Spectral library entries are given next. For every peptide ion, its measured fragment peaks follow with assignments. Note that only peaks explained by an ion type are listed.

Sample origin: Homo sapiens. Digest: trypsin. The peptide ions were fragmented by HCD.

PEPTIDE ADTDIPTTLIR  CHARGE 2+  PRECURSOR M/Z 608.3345
159.077:3.87 (a2)
175.119:5.46 (y1)
187.072:9.55 (b2)
288.120:2.68 (b3)
300.157:4.35 (int(PTT))
314.098:3.44 (int(DTD-H2O))
330.166:2.36 (int(TDI))
332.110:2.98 (int(DTD))
385.136:8.80 (b4-H2O)
403.147:21.65 (b4)
488.238:4.31 (a5)
498.221:2.64 (b5-H2O)
516.227:4.33 (b5)
603.384:2.60 (y5)
700.437:100.00 (y6)
813.521:6.70 (y7)
928.545:8.27 (y8)
Reliability: high, 99%

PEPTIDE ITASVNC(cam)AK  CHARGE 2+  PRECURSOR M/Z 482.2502
129.103:13.42 (y1-H2O)
145.097:8.91 (int(TA-CO))
147.113:6.96 (y1)
159.077:3.70 (int(AS))
173.092:8.64 (int(TA))
187.144:61.82 (a2)
197.129:27.10 (b2-H2O)
215.139:37.96 (b2)
218.150:4.64 (y2)
268.166:8.53 (b3-H2O)
378.182:16.26 (y3)
473.243:6.70 (prec-H2O 2+)
473.735:3.64 (prec-NH3 2+)
475.198:4.61 (y4-NH3)
492.225:20.69 (y4)
591.291:12.08 (y5)
678.325:42.94 (y6)
731.350:5.01 (y7-H2O)
732.336:3.75 (y7-NH3)
749.362:100.00 (y7)
832.402:4.50 (y8-H2O)
850.409:59.96 (y8)
Reliability: high, 99%

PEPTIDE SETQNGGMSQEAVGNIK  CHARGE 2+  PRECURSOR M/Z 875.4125
147.113:18.16 (y1)
189.087:19.10 (a2)
217.082:50.86 (b2)
260.196:12.51 (y2)
300.119:15.25 (b3-H2O)
318.130:12.98 (b3)
431.261:100.00 (y4)
530.330:27.67 (y5)
601.367:28.76 (y6)
730.409:18.16 (y7)
858.469:19.16 (y8)
866.898:14.01 (prec-NH3 2+)
945.508:59.53 (y9)
1190.579:51.65 (y12)
1304.624:44.20 (y13)
Reliability: high, 99%

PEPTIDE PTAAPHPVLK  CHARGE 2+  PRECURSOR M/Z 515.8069
129.103:34.13 (y1-H2O)
130.087:18.54 (y1-NH3)
147.113:27.07 (y1)
169.098:6.17 (int(AP))
171.113:76.88 (a2)
173.092:9.92 (int(TA))
181.097:31.43 (b2-H2O)
197.129:10.85 (int(PV))
199.108:47.83 (b2)
207.125:7.15 (int(PH-CO))
235.119:21.30 (int(PH))
242.186:13.83 (y2-H2O)
252.135:31.43 (b3-H2O)
260.197:23.69 (y2)
270.145:47.72 (b3)
288.151:9.47 (b6 2+)
310.213:12.34 (int(PVL))
313.188:13.20 (a4)
341.182:27.38 (b4)
345.720:19.14 (y6 2+)
377.194:8.11 (int(AAPH))
386.212:15.60 (b8 2+)
431.242:11.49 (int(PHPV))
442.756:7.39 (b9 2+)
456.319:92.36 (y4)
467.280:8.49 (y9 2+)
544.327:9.53 (int(PHPVL))
547.303:5.97 (a6)
575.294:19.73 (b6)
593.379:13.68 (y5)
690.431:100.00 (y6)
761.467:25.00 (y7)
771.414:7.40 (b8)
832.506:90.06 (y8)
884.503:6.60 (b9)
933.554:86.09 (y9)
Reliability: high, 99%